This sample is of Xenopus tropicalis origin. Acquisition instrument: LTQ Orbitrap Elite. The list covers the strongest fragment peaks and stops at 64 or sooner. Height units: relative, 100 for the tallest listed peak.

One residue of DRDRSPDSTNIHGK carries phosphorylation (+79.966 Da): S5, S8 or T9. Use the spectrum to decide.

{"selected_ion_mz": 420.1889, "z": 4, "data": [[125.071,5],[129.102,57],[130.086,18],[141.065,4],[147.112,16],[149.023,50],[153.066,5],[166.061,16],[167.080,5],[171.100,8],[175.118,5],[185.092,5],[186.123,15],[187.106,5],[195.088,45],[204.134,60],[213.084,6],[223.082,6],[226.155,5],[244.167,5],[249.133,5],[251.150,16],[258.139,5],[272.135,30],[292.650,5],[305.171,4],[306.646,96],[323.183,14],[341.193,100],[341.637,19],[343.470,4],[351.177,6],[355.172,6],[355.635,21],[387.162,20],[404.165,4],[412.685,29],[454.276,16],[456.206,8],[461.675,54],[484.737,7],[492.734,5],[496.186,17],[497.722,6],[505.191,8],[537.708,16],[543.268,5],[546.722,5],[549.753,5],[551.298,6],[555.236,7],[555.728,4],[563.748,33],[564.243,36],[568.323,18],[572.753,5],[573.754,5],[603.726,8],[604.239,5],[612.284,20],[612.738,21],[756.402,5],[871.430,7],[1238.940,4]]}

The site that agrees with b5^2 at 355.635, b7^2 at 461.675 and y8 at 871.430 is S5 and not S8. Take b5^2 at 355.635, b7^2 at 461.675 and b8^2 at 505.191: this evidence fits S5 and not T9. Site assignment: S5 (DRDRS(ph)PDSTNIHGK).

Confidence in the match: very high
Fragment annotation:
ion	m/z
y3	341.193
b5-H3PO4^2	306.646
y2	204.134
y1-H2O	129.102
b7^2	461.675
HG internal	195.088
b10-H3PO4^2 isotope	564.243
b10-H3PO4^2	563.748
b2	272.135
b7-H3PO4^2	412.685
b10^2	612.738
b5^2	355.635
b5-H3PO4	612.284
b3	387.162
y5	568.323
y1-NH3	130.086
b8-H2O^2	496.186
y1	147.112
y4	454.276
IH internal	251.150
y2-H2O	186.123
y3-H2O	323.183
b8^2	505.191
y3^2	171.100
b10-H2O^2	603.726
b8-H3PO4^2	456.206
y8	871.430
y9^2	484.737
y5-NH3	551.298
PD internal	213.084
b6-H3PO4^2	355.172
PD-CO internal	185.092
y7	756.402
y2-NH3	187.106
b4	543.268
b6^2	404.165